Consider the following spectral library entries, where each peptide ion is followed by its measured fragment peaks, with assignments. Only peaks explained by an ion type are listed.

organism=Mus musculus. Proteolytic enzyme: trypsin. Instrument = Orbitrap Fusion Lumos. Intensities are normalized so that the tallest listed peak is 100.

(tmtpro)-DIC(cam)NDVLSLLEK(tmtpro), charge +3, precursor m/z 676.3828
173.128  3 internal LS-CO / 201.123  4 internal LS /
230.077  7 internal ND / 305.214  3 tag ion /
390.108  6 internal C(cam)ND / 420.241  15 b1 /
451.320  27 y1 / 505.331  2 a2 /
533.326  31 b2 / 562.352  6 y2-H2O /
580.363  38 y2 / 693.356  27 b3 /
693.447  25 y3 / 806.530  5 y4 /
807.399  7 b4 / 893.562  10 y5 /
905.400  6 b5-NH3 / 922.426  100 b5 /
993.499  4 a6 / 1006.646  3 y6 /
1021.494  25 b6 / 1134.578  4 b7 /
1203.599  15 b8-H2O / 1221.610  3 b8
Est. probability: 0.99

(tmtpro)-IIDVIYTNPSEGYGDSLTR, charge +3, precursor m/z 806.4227
136.076  59 immonium Y / 158.092  9 y1-NH3 /
175.119  28 y1 / 185.092  24 internal PS /
305.214  49 tag ion / 390.304  18 a1 /
418.298  44 b1 / 476.282  24 y4 /
531.383  14 b2 / 646.409  100 b3 /
648.331  10 y6 / 745.477  87 b4 /
858.560  40 b5 / 868.415  30 y8 /
997.455  13 y9 / 1084.488  15 y10 /
1181.539  47 y11
Est. probability: 0.99

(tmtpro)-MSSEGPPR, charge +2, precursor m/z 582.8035
112.087  6 immonium R-NH3 / 155.081  15 internal GP /
175.119  19 y1 / 255.145  33 y2-NH3 /
272.172  8 y2 / 305.214  11 tag ion /
351.213  6 y3-H2O / 352.198  47 y3-NH3 /
369.224  24 y3 / 409.219  26 y4-NH3 /
426.246  100 y4 / 436.255  15 b1 /
523.287  11 b2 / 555.288  5 y5 /
592.308  8 b3-H2O / 610.319  10 b3 /
711.366  9 a4 / 729.353  8 y7 /
739.361  16 b4 / 778.370  4 b5-H2O /
796.383  36 b5
Est. probability: 0.99

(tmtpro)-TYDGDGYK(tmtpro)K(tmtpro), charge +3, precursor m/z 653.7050
136.075  21 immonium Y / 305.214  79 tag ion /
406.262  33 b1 / 451.320  100 y1 /
684.352  65 b3 / 856.400  59 b5 /
913.422  21 b6 / 1103.707  35 y4 /
1275.753  26 y6 / 1959.099  33 precursor
Est. probability: 0.99